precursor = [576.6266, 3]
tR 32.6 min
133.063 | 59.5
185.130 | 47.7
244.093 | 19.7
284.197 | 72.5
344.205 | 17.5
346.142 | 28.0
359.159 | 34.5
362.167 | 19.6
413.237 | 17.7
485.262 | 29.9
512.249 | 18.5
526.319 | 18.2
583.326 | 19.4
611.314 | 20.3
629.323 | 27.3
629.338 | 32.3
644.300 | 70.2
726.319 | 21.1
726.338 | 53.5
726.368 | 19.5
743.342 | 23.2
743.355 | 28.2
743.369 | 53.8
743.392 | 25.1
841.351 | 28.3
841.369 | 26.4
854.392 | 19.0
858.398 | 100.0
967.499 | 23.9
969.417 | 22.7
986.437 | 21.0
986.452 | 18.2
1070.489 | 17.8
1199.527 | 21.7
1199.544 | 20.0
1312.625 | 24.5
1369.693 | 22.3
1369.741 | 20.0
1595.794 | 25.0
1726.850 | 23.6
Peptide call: LAVLECLQDVREPEN [confident]
PTMs: none
Molecular formula: C73H122N20O26S
Precursor error: +1.1 ppm
Share of listed intensity explained: 65%
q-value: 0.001
Neutral mass: 1726.858 Da
Ion assignments: 133.063 y1, 359.159 y3, 644.300 y5, 743.369 y6, 858.398 y7, 986.452 y8, 185.130 b2, 284.197 b3, 526.319 b5, 629.338 b6, 1369.693 b12, 1595.794 b14, 244.093 y2-H2O, 726.338 y6-NH3, 841.369 y7-NH3, 969.417 y8-NH3, 611.314 b6-H2O, 967.499 b9-H2O, 346.142 int(LEC), 413.237 int(AVLE), 512.249 int(REPE)

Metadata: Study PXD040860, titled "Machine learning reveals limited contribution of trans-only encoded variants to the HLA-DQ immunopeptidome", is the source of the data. The sample analysed here came from Homo sapiens. Recorded for this sample: run type: fraction series; strain: IHW09084; material: HLA-homozygous B lymphoblastoid cells; medium: RPMI with 15% fetal bovine serum and sodium pyruvate; extract: HLA-DQ-bound peptides (SPVL3 antibody affinity eluate); fraction: RP-HPLC fraction 24. Protease: none. Instrument for these spectra: TripleTOF 5600.